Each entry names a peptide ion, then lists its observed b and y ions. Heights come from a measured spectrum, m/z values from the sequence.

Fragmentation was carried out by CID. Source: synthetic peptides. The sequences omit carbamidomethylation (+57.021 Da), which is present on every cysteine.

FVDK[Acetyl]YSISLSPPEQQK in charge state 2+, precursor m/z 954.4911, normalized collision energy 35
```text
403.230|0.02 = y(3)
532.277|0.02 = b(4)
607.325|0.01 = y(11)++
629.325|0.03 = y(5)
695.340|0.06 = b(5)
726.378|1.00 = y(6)
773.909|0.01 = y(13)++
782.372|0.03 = b(6)
813.410|0.38 = y(7)
831.423|0.02 = y(14)++
895.456|0.06 = b(7)
926.494|0.09 = y(8)
982.488|0.03 = b(8)
1013.526|0.24 = y(9)
1095.572|0.06 = b(9)
1126.610|0.03 = y(10)
1182.604|0.24 = b(10)
1213.642|0.10 = y(11)
1376.710|0.04 = y(12)
1505.752|0.02 = b(13)
```

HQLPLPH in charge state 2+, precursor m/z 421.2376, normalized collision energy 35
```text
156.077|0.27 = y(1)
232.137|0.07 = y(4)++
238.634|0.03 = b(4)++
253.130|0.82 = y(2)
266.125|0.43 = b(2)
295.176|0.01 = b(5)++
343.703|0.19 = b(6)++
352.708|0.04 = y(6)++
366.214|0.04 = y(3)
379.209|0.28 = b(3)
463.266|0.31 = y(4)
476.262|0.04 = b(4)
576.350|0.71 = y(5)
589.346|1.00 = b(5)
686.398|0.34 = b(6)
704.409|0.31 = y(6)
```

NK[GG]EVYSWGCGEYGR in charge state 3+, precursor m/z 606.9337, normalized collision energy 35
```text
175.119|0.02 = y(1)
198.106|0.02 = y(3)++
232.140|0.10 = y(2)
243.619|0.05 = b(3)++
262.627|0.02 = y(4)++
291.138|0.01 = y(5)++
357.188|0.29 = b(2)
371.153|0.37 = y(6)++
374.685|0.03 = b(5)++
395.204|0.43 = y(3)
399.664|0.41 = y(7)++
418.201|0.08 = b(6)++
486.231|0.15 = b(3)
492.703|0.62 = y(8)++
511.241|0.31 = b(7)++
524.246|0.21 = y(4)
536.219|0.71 = y(9)++
539.751|0.46 = b(8)++
581.268|1.00 = y(5)
585.299|0.62 = b(4)
617.751|0.64 = y(10)++
619.767|0.24 = b(9)++
648.277|0.14 = b(10)++
667.285|0.21 = y(11)++
712.799|0.39 = b(11)++
731.806|0.57 = y(12)++
741.298|0.51 = y(6)
748.362|0.41 = b(5)
794.330|0.16 = b(12)++
798.320|0.95 = y(7)
822.841|0.03 = b(13)++
835.394|0.30 = b(6)
852.875|0.05 = y(13)++
984.399|0.08 = y(8)
1021.474|0.16 = b(7)
1071.431|0.03 = y(9)
1078.495|0.09 = b(8)
```

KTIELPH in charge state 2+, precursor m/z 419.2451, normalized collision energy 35
```text
156.077|0.24 = y(1)
230.150|0.11 = b(2)
248.132|0.05 = y(4)++
253.130|0.42 = y(2)
366.214|0.16 = y(3)
472.277|0.08 = b(4)
495.256|0.16 = y(4)
585.361|0.16 = b(5)
608.340|0.42 = y(5)
682.413|0.18 = b(6)
709.388|1.00 = y(6)
```

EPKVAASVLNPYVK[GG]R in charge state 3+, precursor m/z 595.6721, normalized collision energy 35
```text
175.119|0.02 = y(1)
227.103|0.06 = b(2)
340.198|0.02 = y(4)++
388.724|0.92 = y(5)++
391.724|0.02 = b(8)++
417.257|0.09 = y(2)
445.746|0.46 = y(6)++
448.266|0.04 = b(9)++
454.266|0.01 = b(4)
502.288|0.16 = y(7)++
505.287|0.07 = b(10)++
516.325|0.12 = y(3)
525.303|0.01 = b(5)
551.822|0.14 = y(8)++
553.814|0.04 = b(11)++
630.857|0.01 = y(10)++
635.346|0.01 = b(12)++
666.375|0.04 = y(11)++
679.389|0.11 = y(4)
683.372|0.01 = b(7)
684.880|0.02 = b(13)++
715.909|0.16 = y(12)++
776.441|1.00 = y(5)
779.957|0.43 = y(13)++
782.441|0.06 = b(8)
805.949|0.02 = b(14)++
828.483|0.05 = y(14)++
890.484|0.30 = y(6)
895.525|0.04 = b(9)
1003.568|0.03 = y(7)
1009.568|0.04 = b(10)
```

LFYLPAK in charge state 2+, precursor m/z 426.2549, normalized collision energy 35
```text
261.160|0.37 = b(2)
315.203|0.06 = y(3)
369.713|0.02 = y(6)++
537.307|0.02 = b(4)
591.350|1.00 = y(5)
738.419|0.08 = y(6)
```

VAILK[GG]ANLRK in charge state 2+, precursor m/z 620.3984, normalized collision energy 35
```text
284.197|0.18 = b(3)
303.214|0.09 = y(2)
397.281|0.05 = b(4)
412.753|0.03 = b(7)++
416.298|0.06 = y(3)
422.262|0.15 = y(6)++
469.295|0.11 = b(8)++
478.804|0.60 = y(7)++
530.341|0.24 = y(4)
535.346|1.00 = y(8)++
547.346|0.11 = b(9)++
570.864|0.32 = y(9)++
601.378|0.63 = y(5)
639.419|0.14 = b(5)
710.456|0.09 = b(6)
824.499|0.03 = b(7)
843.516|0.53 = y(6)
937.583|0.05 = b(8)
956.600|0.31 = y(7)
1069.684|0.07 = y(8)
1093.684|0.10 = b(9)
```

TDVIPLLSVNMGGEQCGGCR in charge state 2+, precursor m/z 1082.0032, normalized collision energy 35
```text
316.150|0.01 = b(3)
429.234|0.03 = b(4)
449.193|0.03 = y(4)
609.223|0.05 = y(5)
639.371|0.05 = b(6)
737.282|0.07 = y(6)
752.455|0.10 = b(7)
762.821|0.01 = y(14)++
839.487|0.03 = b(8)
866.324|0.03 = y(7)
867.890|1.00 = y(16)++
923.346|0.10 = y(8)
924.432|0.13 = y(17)++
938.556|0.04 = b(9)
973.966|0.01 = y(18)++
980.367|0.22 = y(9)
1052.599|0.04 = b(10)
1111.408|0.11 = y(10)
1183.639|0.08 = b(11)
1225.451|0.27 = y(11)
1240.661|0.03 = b(12)
1324.519|0.10 = y(12)
1411.551|0.29 = y(13)
1426.725|0.04 = b(14)
1524.635|0.07 = y(14)
1554.783|0.03 = b(15)
1714.814|0.03 = b(16)
1734.772|0.27 = y(16)
```